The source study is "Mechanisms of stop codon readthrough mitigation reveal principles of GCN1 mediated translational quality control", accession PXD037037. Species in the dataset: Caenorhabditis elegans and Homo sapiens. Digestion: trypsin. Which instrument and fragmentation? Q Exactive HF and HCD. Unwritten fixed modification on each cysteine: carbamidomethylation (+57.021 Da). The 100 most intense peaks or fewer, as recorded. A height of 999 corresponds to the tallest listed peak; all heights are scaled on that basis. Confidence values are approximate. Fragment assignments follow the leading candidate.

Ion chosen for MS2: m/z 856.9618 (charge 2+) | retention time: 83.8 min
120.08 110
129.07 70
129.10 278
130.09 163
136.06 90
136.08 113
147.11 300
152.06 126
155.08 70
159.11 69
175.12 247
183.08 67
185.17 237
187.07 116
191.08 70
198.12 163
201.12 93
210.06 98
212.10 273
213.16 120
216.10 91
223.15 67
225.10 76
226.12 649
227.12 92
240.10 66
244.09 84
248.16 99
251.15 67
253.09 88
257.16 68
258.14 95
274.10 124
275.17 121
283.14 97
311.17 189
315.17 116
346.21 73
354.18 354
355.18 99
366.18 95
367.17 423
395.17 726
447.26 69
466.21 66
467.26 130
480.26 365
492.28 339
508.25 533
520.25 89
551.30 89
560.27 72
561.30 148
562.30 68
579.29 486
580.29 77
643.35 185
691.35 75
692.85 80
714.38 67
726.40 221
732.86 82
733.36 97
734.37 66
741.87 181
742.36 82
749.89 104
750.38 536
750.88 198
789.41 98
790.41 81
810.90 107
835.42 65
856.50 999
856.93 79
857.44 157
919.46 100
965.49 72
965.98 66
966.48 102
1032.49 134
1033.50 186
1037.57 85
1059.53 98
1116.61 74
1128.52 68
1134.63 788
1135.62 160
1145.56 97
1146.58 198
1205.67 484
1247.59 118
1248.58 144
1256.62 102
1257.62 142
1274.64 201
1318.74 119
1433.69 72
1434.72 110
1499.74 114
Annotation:
120.08 immonium F
129.10 y1-H2O
130.09 y1-NH3
147.11 y1
240.10 b3-H2O
248.16 y2
366.18 internal DHI
367.17 a4
395.17 b4
480.26 a5
492.28 y4
508.25 b5
551.30 a6
579.29 b6
580.29 internal PHPFT
643.35 internal PPITPH
726.40 y6
1037.57 y9
1116.61 y10-H2O
1134.63 y10
1205.67 y11
1318.74 y12
Best hit: AADHIAPPITPHPFTK (99%)
PTMs: none | Elemental formula: C80H121N21O21 | Precursor error: +2.6 ppm | Intensity explained: 36% | Bond coverage: 8 of 15 | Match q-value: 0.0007 | Source protein: Fatty acid synthase (fasn-1, P91871) | Residues: 442-457 | Species: Caenorhabditis elegans | Precursor neutral mass: 1711.909 Da